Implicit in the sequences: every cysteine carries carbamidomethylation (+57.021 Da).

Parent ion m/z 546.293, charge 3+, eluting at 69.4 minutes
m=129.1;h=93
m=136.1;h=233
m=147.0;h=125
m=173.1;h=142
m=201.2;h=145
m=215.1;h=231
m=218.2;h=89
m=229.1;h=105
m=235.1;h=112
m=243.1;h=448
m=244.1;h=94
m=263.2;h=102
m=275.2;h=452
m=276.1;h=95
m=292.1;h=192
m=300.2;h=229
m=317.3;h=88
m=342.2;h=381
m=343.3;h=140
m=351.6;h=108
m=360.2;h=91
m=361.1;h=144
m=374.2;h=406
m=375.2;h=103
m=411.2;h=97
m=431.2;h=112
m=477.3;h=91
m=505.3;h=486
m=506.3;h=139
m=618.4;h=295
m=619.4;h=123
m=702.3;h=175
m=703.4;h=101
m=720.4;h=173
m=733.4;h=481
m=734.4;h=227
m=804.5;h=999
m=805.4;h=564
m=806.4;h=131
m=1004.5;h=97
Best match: LEVYQSIADLMVGAK, probability 99%
Mods: none; Elemental formula: C73H121N17O23S; Share of listed intensity explained: 75%; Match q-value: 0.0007; Protein: Myosin-binding protein C, cardiac-type (MYBPC3, Q14896); Organism: Homo sapiens; Order not fixed by the main ion series: L1-E2, Y4-Q5, L10-M11
Peak labels:
m=129.1;h=93 (y1-18)
m=136.1;h=233 (imm Y)
m=147.0;h=125 (y1)
m=173.1;h=142 (none)
m=201.2;h=145 (none)
m=215.1;h=231 (a2)
m=218.2;h=89 (y2)
m=229.1;h=105 (none)
m=235.1;h=112 (none)
m=243.1;h=448 (b2)
m=244.1;h=94 (none)
m=263.2;h=102 (none)
m=275.2;h=452 (y3)
m=276.1;h=95 (none)
m=292.1;h=192 (none)
m=300.2;h=229 (none)
m=317.3;h=88 (b5^2)
m=342.2;h=381 (b3)
m=343.3;h=140 (none)
m=351.6;h=108 (none)
m=360.2;h=91 (none)
m=361.1;h=144 (none)
m=374.2;h=406 (y4)
m=375.2;h=103 (y4 iso1)
m=411.2;h=97 (none)
m=431.2;h=112 (none)
m=477.3;h=91 (a4)
m=505.3;h=486 (y5 or b4)
m=506.3;h=139 (none)
m=618.4;h=295 (y6)
m=619.4;h=123 (y6 iso1)
m=702.3;h=175 (b6-18)
m=703.4;h=101 (b6-18 iso1)
m=720.4;h=173 (b6)
m=733.4;h=481 (y7)
m=734.4;h=227 (y7 iso1)
m=804.5;h=999 (y8)
m=805.4;h=564 (y8 iso1)
m=806.4;h=131 (none)
m=1004.5;h=97 (y10)

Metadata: The sample is from Homo sapiens. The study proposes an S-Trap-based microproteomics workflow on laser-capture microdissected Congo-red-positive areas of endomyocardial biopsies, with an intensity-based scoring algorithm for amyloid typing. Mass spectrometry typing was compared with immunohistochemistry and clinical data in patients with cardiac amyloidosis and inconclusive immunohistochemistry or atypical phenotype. The sample: material: endomyocardial biopsy, amyloid-rich microdissected area; clinical group: cardiac amyloidosis; extract: S-Trap tryptic digest. The proteins had been digested by trypsin. Instrument: Orbitrap Fusion; fragmentation: HCD. Fragment tolerance: 0.5 m/z.